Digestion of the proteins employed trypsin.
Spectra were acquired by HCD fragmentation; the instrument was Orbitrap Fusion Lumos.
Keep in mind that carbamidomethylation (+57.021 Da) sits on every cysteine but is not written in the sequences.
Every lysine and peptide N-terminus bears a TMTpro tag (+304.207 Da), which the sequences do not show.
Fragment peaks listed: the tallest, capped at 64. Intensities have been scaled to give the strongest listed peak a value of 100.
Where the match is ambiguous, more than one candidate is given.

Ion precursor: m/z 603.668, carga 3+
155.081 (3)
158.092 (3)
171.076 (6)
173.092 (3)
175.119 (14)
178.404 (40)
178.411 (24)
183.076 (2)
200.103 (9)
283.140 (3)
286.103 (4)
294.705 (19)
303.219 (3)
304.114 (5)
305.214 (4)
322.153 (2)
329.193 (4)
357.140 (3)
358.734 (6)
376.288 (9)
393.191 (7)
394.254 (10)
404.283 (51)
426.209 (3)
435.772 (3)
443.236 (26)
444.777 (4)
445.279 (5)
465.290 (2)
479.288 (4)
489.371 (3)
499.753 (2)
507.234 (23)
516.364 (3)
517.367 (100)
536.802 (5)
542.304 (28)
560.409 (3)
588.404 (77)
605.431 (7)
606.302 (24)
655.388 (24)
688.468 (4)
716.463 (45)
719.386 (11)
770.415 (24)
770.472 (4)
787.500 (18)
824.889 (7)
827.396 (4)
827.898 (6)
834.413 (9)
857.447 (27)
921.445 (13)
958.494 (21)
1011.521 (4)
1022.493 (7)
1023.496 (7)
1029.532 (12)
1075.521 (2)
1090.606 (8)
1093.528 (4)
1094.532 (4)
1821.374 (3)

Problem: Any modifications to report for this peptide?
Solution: Reportable modification: yes; oxidation on M13.

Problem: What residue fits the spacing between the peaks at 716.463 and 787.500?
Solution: The spacing of 71.037 matches alanine (A), whose residue mass is 71.037.

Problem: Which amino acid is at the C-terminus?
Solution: The residue is arginine (R).

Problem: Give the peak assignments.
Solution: 175.119: y1 +R, 322.153: y2 +M[Oxidation], 393.191: y3 +A, 507.234: y4 +N, 606.302: y5 +V, 719.386: y6 +L, 834.413: y7 +D, 921.445: y8 +S, 1022.493: y9 +T, 1093.528: y10 +A, 404.283: b1 +V, 517.367: b2 +L, 588.404: b3 +A, 716.463: b4 +Q, 787.500: b5 +A, 1090.606: b8 +TSD, 158.092: y1-17, 329.193: y3-64, 443.236: y4-64, 542.304: y5-64, 655.388: y6-64, 770.415: y7-64, 857.447: y8-64, 958.494: y9-64, 1029.532: y10-64, 1075.521: y10-18, 770.472: b5-17, 376.288: a1, 489.371: a2, 560.409: a3, 688.468: a4, 155.081: AT-18 internal, 173.092: AT internal, 200.103: AQ internal, 286.103: TSD-18 internal, 304.114: TSD internal, 305.214: intact tag, 1023.496: y9 isotope, 1094.532: y10 isotope

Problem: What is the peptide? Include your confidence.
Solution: VLAQATSDLVNAM[Oxidation]R
Match confidence: 0.99
Alternatives: none

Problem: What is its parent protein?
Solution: Talin-2 (TLN2, Q9Y4G6), residues 831 to 844.

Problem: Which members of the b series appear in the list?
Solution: b1, b2, b3, b4, b5 and b8.

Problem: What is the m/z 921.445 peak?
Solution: At m/z 921.445: y8, corresponding to the last 8 residues (SDLVNAMR), charge 1+.

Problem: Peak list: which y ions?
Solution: y1, y2, y3, y4, y5, y6, y7, y8, y9 and y10.